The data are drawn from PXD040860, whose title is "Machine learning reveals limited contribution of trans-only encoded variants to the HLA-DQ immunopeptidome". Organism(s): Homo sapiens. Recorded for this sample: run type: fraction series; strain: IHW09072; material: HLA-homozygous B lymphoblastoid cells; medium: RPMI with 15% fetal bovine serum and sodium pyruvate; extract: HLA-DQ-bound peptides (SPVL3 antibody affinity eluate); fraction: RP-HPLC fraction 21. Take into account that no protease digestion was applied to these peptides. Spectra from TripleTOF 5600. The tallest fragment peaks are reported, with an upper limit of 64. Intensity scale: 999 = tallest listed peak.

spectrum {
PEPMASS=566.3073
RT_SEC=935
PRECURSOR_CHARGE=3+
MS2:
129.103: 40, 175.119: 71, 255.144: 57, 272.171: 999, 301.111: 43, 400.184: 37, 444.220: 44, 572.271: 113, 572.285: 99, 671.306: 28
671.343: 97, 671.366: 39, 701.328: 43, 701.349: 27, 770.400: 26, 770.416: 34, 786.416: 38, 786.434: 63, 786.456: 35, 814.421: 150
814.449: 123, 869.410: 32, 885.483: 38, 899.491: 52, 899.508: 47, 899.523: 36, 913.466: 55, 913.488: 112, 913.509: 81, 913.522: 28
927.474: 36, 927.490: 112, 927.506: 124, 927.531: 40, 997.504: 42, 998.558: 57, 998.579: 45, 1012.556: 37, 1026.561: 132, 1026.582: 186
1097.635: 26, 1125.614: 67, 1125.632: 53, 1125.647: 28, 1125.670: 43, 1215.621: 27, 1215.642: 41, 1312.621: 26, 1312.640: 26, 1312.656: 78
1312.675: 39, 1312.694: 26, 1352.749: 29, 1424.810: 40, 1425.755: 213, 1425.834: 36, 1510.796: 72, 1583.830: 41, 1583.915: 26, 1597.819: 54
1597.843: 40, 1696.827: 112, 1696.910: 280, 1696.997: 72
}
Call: LPQDRGFLVVQGDPR [confident, 99%]
Modified residues: none
Chemical formula: C75H121N23O22
Precursor error: -3.3 ppm
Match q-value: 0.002
Species: Homo sapiens
Stretches of unproven order: P2-F7, G12-D13
Assignments:
175.12	y1
255.14	y2-NH3
272.17	y2
400.18	int VQGD
444.22	y4
572.29	y5
671.34	y6
770.42	y7
814.42	b7
899.51	a8
927.51	b8
998.58	a9
1012.56	y9-H2O
1026.58	b9
1125.65	b10
1425.76	b13
1583.83	y14
1696.91	parent